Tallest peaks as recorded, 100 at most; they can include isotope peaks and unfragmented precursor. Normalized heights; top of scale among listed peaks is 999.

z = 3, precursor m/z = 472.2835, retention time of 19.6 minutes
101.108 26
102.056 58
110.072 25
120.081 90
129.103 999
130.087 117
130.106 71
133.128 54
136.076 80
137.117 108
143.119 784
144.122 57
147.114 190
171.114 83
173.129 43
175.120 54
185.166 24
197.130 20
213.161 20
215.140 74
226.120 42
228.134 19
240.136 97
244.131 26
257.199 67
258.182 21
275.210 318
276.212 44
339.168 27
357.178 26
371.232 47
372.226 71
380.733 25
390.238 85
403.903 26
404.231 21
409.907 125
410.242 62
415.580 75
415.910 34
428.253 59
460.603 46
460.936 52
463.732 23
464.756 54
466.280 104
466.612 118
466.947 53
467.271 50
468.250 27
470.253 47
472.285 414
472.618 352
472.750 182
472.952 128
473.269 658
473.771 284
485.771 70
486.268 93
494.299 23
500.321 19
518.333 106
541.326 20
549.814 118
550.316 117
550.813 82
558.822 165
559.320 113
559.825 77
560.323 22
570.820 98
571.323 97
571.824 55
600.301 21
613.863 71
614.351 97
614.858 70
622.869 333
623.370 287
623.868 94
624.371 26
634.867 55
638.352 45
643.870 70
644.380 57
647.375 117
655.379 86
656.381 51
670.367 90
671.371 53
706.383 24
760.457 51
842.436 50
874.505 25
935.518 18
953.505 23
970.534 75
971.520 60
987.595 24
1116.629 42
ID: GIKELNLEKDKK
Probability: 99%
PTMs: none
Formula: C62H111N17O20
Mass error: +6.7 ppm
Taxon: Homo sapiens
Precursor neutral mass: 1413.829 Da
Stretches of unproven order: G1-I2
Assignments:
147.114 → y1
275.210 → y2
390.238 → y3
518.333 → y4
647.375 → y5
760.457 → y6
380.733 → y6^2+
874.505 → y7
987.595 → y8
494.299 → y8^2+
1116.629 → y9
558.822 → y9^2+
622.869 → y10^2+
415.580 → y10^3+
171.114 → b2
428.253 → b4
655.379 → b6
570.820 → b10^2+
634.867 → b11^2+
129.103 → y1-H2O
130.087 → y1-NH3
257.199 → y2-H2O
258.182 → y2-NH3
372.226 → y3-H2O
500.321 → y4-H2O
549.814 → y9-H2O^2+
613.863 → y10-H2O^2+
614.351 → y10-NH3^2+
638.352 → b6-NH3
143.119 → a2
466.280 → precursor-H2O^3+
466.612 → precursor-NH3^3+
472.285 → precursor^3+
228.134 → internal-LN
244.131 → internal-KD
339.168 → internal-ELN-H2O
357.178 → internal-ELN
371.232 → internal-IKE
101.108 → imm(K)
102.056 → imm(E)
130.106 → y1-H2O isotope
144.122 → a2 isotope
276.212 → y2 isotope
415.910 → y10^3+ isotope
466.947 → precursor-NH3^3+ isotope
472.618 → precursor^3+ isotope
472.952 → precursor^3+ 2nd isotope
550.316 → y9-H2O^2+ isotope
550.813 → y9-H2O^2+ 2nd isotope
559.320 → y9^2+ isotope
559.825 → y9^2+ 2nd isotope
560.323 → y9^2+ 3rd isotope
571.323 → b10^2+ isotope
571.824 → b10^2+ 2nd isotope
614.858 → y10-NH3^2+ isotope
623.370 → y10^2+ isotope
623.868 → y10^2+ 2nd isotope
624.371 → y10^2+ 3rd isotope
656.381 → b6 isotope

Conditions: The sample was obtained from Homo sapiens. Sample details: extract: whole proteome; method: triplex SILAC (light/medium/heavy), basic reversed-phase fractionation, Q Exactive; silac mix: light DMSO, medium lenalidomide 1 uM, heavy lenalidomide 10 uM; fraction: 21. Proteolysis: trypsin. MS2 fragmentation method: HCD.